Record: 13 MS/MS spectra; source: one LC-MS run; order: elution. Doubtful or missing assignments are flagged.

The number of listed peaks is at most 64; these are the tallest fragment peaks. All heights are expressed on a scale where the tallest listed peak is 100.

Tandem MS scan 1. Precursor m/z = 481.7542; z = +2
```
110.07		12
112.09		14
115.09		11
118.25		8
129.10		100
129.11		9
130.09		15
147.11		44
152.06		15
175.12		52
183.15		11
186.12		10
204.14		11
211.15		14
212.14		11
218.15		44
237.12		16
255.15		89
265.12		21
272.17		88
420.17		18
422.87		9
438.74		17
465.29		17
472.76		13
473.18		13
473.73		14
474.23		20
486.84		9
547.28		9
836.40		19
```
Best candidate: none found

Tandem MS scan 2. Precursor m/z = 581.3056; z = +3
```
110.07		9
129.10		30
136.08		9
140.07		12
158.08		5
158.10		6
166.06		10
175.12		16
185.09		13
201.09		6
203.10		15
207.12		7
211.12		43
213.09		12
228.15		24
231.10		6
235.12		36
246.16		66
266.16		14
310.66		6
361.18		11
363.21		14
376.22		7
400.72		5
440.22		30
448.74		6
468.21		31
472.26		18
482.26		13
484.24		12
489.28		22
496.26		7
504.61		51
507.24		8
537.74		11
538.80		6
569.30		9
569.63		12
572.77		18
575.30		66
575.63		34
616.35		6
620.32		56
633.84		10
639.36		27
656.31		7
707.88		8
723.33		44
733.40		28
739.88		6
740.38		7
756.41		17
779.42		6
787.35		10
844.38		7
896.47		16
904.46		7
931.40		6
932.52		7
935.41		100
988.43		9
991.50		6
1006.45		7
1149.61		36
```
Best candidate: none found
Several fragments fit a peptide of similar m/z: ARPDCIMGSGR, charge 2, m/z 581.78; its peaks: y1 at 175.12 | b2 at 228.15 | b4 at 440.22 | y5 at 507.24 | y6 at 620.32 | y7 at 723.33 | b7 at 787.35 | b8 at 844.38 | y9 at 935.41 | b10 at 988.43

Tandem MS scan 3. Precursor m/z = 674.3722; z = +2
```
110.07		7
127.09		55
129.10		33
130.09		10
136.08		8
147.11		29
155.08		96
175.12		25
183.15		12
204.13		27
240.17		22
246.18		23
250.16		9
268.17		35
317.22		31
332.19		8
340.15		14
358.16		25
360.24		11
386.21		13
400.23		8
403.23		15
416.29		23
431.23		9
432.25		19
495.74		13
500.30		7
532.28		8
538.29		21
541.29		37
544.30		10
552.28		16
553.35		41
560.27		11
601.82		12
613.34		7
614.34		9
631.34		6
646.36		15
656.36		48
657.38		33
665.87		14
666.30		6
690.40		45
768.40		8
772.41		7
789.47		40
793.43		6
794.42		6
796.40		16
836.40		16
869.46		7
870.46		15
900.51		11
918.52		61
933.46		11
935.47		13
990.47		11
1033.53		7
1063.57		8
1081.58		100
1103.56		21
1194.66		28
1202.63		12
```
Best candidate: KTGGLSSAAQSGRK [45%]
Annotation: y1-H2O at 129.10 | y1 at 147.11 | y6 at 646.36 | y13-NH3 at 1202.63 | y13-NH3 2+ at 601.82 | y3 at 360.24 | y1-NH3 at 130.09 | b6 at 544.30 | b7-H2O at 613.34 | b7 at 631.34

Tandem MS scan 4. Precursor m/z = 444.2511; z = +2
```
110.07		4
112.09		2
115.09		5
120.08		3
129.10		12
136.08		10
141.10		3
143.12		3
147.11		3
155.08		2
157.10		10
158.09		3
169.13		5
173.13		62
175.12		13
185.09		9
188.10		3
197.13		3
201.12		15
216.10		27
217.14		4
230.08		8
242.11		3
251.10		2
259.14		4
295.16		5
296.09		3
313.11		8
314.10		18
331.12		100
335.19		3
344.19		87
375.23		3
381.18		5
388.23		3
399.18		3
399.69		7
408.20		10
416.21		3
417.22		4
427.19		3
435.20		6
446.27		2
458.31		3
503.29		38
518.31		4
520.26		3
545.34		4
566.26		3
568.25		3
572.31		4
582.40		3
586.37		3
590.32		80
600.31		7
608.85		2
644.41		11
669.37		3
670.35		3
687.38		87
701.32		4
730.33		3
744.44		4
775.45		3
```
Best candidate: SIPSGASLR [98%]
Mods: none
Chemical formula: C37H66N12O13
Theoretical neutral mass: 886.4872 Da
Precursor error: +0.5 ppm
Annotation: y7 at 687.38 | y7 2+ at 344.19 | y6 at 590.32 | a2 at 173.13 | y5 at 503.29 | int SGA at 216.10 | b2 at 201.12 | y1 at 175.12 | int PS-CO at 157.10 | int PS at 185.09 | y6-H2O at 572.31 | int PSG at 242.11 | y7-NH3 at 670.35 | y3 at 375.23 | y7-H2O at 669.37 | y1-NH3 at 158.09 | y7-H2O 2+ at 335.19 | imm(R-NH3) at 112.09 | y4 at 446.27

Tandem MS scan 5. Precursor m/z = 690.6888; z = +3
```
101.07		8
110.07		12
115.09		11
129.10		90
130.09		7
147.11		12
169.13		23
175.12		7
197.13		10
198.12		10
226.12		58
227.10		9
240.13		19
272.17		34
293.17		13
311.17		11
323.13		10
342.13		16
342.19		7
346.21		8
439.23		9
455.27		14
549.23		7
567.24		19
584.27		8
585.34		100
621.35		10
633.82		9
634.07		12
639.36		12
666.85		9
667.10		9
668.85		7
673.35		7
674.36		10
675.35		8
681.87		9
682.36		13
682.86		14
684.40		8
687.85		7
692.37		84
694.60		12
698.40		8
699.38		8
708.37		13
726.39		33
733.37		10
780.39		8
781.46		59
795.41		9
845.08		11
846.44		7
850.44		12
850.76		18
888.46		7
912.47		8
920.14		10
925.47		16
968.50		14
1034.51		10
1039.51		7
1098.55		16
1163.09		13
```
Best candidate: unassigned

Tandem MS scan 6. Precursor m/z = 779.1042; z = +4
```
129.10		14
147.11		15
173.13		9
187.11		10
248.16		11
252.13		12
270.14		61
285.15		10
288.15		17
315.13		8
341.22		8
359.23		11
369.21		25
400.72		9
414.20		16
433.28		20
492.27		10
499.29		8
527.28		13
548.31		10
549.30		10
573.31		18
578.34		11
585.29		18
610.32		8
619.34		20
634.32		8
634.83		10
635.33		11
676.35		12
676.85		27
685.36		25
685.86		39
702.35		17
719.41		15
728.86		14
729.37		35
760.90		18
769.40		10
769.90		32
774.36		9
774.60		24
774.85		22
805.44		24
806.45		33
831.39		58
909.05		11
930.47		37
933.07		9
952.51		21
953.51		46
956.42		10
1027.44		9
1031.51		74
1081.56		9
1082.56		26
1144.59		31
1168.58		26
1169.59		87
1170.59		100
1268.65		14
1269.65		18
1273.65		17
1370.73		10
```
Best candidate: no reliable match
Several fragments fit a peptide of similar m/z: VSTVSEFSVADGKTK, charge 2, m/z 777.90; its peaks: y1 at 147.11 | b2 at 187.11 | y2 at 248.16 | b3 at 288.15 | y4 at 433.28 | y6 at 619.34 | y8 at 805.44 | y9 at 952.51 | y10 at 1081.56 | y11 at 1168.58

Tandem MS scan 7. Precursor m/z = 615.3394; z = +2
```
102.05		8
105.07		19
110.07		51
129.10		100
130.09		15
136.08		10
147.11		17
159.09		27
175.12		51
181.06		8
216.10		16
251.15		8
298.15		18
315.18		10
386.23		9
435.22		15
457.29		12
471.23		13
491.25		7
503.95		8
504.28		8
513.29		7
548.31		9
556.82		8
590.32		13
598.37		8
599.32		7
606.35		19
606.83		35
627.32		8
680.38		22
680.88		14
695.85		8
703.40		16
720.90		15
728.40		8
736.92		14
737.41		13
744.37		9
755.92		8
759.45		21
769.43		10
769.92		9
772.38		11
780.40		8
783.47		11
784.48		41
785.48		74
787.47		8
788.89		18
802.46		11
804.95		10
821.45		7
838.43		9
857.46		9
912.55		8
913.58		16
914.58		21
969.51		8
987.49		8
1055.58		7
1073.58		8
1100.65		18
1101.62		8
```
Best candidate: RAGADMVAIAVR [45%]
Annotation: y1 at 175.12 | parent-NH3 2+ at 606.83 | y7 at 759.45 | b5 at 471.23 | b8 at 772.38 | y8-NH3 at 857.46 | y11 at 1073.58 | b11 at 1055.58

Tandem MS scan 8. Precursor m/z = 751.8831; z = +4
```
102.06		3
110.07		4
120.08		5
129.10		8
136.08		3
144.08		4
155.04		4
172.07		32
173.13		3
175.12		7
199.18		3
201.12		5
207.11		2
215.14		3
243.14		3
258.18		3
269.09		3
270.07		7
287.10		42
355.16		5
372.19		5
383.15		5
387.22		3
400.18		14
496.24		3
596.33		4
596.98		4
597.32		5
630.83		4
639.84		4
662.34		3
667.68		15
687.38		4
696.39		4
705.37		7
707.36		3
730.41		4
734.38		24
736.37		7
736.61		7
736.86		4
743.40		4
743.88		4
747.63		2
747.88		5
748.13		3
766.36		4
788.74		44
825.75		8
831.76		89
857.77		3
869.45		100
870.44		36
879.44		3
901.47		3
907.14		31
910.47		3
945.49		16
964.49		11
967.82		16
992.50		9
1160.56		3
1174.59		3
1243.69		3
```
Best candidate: no confident match

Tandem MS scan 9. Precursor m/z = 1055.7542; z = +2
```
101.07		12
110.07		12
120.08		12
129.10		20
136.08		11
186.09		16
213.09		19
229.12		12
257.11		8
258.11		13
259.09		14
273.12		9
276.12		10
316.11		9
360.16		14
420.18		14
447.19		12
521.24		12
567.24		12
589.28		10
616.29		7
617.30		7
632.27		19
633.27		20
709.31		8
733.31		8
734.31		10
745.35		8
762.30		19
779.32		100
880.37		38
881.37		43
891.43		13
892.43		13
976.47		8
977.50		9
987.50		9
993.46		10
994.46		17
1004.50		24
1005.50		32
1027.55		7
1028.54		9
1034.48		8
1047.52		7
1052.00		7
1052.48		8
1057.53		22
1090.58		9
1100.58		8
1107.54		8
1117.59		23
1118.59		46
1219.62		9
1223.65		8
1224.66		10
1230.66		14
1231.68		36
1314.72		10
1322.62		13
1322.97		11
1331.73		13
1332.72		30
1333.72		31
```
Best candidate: no peptide assigned
Several fragments fit a peptide of similar m/z: GKDISDQFLILTPDFSGQE, charge 2, m/z 1055.52; its peaks: y2 at 276.12 | y5 at 567.24 | b6 at 616.29 | y7 at 779.32 | y8 at 880.37 | b9 at 1004.50 | b10 at 1117.59 | y11 at 1219.62 | b11 at 1230.66 | b12 at 1331.73

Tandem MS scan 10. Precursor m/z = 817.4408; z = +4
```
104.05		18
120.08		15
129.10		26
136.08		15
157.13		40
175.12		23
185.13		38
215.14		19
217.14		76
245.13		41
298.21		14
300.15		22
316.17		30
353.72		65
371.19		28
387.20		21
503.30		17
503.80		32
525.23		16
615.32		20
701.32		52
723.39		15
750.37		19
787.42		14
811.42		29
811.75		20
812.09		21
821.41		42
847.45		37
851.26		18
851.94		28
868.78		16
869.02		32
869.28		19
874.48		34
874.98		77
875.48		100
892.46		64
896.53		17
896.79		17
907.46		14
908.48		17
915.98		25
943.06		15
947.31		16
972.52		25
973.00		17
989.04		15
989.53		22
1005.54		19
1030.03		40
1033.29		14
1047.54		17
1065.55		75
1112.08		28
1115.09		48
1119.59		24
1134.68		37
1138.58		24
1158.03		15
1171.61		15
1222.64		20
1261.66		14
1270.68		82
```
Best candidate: unknown

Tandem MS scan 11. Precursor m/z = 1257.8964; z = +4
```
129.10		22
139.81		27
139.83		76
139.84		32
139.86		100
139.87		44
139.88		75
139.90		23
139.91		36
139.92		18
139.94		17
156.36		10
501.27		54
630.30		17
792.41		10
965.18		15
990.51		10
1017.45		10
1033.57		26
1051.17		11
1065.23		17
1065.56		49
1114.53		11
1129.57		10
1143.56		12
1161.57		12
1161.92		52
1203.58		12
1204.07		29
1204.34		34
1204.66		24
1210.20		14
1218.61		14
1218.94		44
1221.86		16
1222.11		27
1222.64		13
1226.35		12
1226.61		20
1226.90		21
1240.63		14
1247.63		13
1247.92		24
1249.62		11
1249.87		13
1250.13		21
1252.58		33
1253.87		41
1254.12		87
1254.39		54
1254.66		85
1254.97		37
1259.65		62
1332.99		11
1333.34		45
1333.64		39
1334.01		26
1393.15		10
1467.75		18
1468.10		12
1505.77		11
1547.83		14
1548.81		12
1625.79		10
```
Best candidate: no peptide assigned

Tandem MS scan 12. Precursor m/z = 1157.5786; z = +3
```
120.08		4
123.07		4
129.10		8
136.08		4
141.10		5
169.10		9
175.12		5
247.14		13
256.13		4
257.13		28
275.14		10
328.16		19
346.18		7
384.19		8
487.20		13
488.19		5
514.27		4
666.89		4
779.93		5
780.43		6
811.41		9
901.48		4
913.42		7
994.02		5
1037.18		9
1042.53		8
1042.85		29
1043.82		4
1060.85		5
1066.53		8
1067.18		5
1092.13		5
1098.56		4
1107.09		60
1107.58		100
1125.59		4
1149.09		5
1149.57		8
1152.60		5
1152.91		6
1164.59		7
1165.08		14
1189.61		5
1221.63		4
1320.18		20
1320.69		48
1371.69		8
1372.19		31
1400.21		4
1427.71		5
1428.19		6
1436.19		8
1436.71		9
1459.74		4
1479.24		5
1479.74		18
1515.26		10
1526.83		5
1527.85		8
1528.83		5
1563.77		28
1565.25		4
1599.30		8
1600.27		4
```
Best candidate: unassigned

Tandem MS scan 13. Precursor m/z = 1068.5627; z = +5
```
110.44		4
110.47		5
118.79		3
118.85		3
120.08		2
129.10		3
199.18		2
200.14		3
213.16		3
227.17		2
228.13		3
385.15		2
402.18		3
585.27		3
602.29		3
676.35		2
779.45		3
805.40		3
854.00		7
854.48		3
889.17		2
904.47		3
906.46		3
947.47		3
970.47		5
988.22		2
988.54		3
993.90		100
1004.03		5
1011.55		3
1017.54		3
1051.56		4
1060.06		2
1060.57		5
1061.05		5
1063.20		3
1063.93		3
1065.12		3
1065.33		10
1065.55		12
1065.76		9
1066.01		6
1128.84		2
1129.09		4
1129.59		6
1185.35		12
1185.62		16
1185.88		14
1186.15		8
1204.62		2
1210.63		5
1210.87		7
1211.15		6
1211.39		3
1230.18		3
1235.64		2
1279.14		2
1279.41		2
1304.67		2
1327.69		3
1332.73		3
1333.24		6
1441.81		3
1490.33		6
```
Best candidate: unassigned

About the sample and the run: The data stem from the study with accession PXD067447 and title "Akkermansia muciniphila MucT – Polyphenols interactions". Sample from Akkermansia muciniphila ATCC BAA-835. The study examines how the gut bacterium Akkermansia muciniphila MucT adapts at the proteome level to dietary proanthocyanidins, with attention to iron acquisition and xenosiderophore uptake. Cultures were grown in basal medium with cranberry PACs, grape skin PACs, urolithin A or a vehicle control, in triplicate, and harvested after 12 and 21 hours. Sample conditions: strain: MucT (ATCC BAA-835); material: cells; medium: basal medium; treatment: vehicle control; time: 21 h. Proteins were cut into peptides with trypsin. Acquired on Orbitrap Exploris 480 with HCD.